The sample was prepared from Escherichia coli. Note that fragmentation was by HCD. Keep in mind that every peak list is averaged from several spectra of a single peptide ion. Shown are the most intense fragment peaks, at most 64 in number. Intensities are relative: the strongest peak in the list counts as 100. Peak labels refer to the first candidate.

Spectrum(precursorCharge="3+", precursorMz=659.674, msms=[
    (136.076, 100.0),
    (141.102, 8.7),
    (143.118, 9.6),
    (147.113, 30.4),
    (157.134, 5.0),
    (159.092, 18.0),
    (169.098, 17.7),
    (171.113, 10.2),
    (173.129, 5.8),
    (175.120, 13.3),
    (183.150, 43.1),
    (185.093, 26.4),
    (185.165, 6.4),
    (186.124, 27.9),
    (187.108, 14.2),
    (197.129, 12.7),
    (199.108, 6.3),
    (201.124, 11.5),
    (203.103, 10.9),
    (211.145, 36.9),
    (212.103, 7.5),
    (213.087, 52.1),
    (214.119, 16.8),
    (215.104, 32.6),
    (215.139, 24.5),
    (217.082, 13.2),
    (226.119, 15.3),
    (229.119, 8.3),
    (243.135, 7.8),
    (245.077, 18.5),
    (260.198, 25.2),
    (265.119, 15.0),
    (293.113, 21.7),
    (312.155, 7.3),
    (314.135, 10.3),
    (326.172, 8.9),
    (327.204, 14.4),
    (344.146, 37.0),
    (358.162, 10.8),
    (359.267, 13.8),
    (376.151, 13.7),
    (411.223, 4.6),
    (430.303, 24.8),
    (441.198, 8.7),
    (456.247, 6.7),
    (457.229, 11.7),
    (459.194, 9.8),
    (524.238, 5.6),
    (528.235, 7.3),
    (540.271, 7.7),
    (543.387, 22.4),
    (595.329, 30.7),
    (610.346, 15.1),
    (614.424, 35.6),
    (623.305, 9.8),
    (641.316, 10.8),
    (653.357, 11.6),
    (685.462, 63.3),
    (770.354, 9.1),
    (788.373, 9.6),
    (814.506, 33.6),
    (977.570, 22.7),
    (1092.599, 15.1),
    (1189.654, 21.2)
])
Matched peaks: 136.076 [immonium Y], 143.118 [internal AV-CO], 147.113 [y1+], 171.113 [internal AV], 185.093 [internal PD-CO], 187.108 [a2+], 197.129 [internal IT-H2O], 203.103 [internal TT], 213.087 [internal PD], 215.104 [b2+], 215.139 [internal IT], 217.082 [internal DE-CO], 243.135 [internal EI], 245.077 [internal DE], 260.198 [y2+], 265.119 [internal YE-CO], 293.113 [internal YE], 327.204 [internal AALA], 344.146 [b3+], 358.162 [internal DEI], 359.267 [y3+], 376.151 [internal PDY], 430.303 [y4+], 457.229 [b4+], 540.271 [b5-H2O+], 543.387 [y5+], 595.329 [y11++], 614.424 [y6+], 641.316 [b6-H2O+], 685.462 [y7+], 770.354 [b7-H2O+], 788.373 [b7+], 814.506 [y8+], 977.570 [y9+], 1092.599 [y10+], 1189.654 [y11+]
Ranked matches:
1. VDEITTEPDYEAALAVLK: 99%
Modified residues: none | Formula: C88H141N19O32 | Bonds covered: 14 of 17 | From protein: Thiol peroxidase (tpx, P0A862) | Residues: 150-167 | Protein's organism: Escherichia coli | Residues whose order the peaks leave open: V1-D2, T5-E7